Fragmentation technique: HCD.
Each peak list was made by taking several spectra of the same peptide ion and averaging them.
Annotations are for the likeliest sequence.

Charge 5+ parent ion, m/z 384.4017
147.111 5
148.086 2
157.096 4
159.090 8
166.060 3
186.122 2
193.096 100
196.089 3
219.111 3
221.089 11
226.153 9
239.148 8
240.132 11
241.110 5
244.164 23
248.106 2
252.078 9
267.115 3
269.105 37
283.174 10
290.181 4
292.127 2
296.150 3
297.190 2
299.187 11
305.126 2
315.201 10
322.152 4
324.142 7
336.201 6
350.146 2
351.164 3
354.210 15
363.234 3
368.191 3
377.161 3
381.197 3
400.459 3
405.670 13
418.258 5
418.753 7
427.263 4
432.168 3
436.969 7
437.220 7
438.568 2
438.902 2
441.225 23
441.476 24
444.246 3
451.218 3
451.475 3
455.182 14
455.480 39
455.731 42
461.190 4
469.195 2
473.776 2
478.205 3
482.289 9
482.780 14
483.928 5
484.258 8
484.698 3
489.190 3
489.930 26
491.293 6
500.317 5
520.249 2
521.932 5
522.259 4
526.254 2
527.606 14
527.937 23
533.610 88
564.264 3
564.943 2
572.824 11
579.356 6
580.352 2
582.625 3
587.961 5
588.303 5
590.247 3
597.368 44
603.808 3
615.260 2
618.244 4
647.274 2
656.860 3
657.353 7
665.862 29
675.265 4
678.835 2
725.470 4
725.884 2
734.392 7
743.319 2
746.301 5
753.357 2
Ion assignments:
147.11	y1+
244.16	y2+
315.20	y3+
500.32	y5+
597.37	y6+
299.19	y6++
363.23	y7++
427.26	y8++
491.29	y9++
572.82	y10++
665.86	y11++
444.25	y11+++
734.39	y12++
489.93	y12+++
533.61	y13+++
587.96	y14+++
157.10	b2+
226.15	y2-H2O+
297.19	y3-H2O+
418.75	y8-NH3++
482.78	y9-NH3++
657.35	y11-NH3++
725.88	y12-NH3++
283.17	int. KPG
354.21	int. QKP
432.17	int. YMH
455.18	int. MHW
478.21	int. WYQ
489.19	int. GYMH
615.26	int. HWYQ
618.24	int. YMHW
159.09	Imm-W
588.30	y14+++ isotope
Match: VGYMHWYQQKPGKAPK
Posterior probability: 99%
Mods: none
Chemical formula: C90H132N24O21S
Calculated mass: 1916.9720 Da
Explained intensity: 42%
Order not shown by the fragments: V1-G2, G12-K13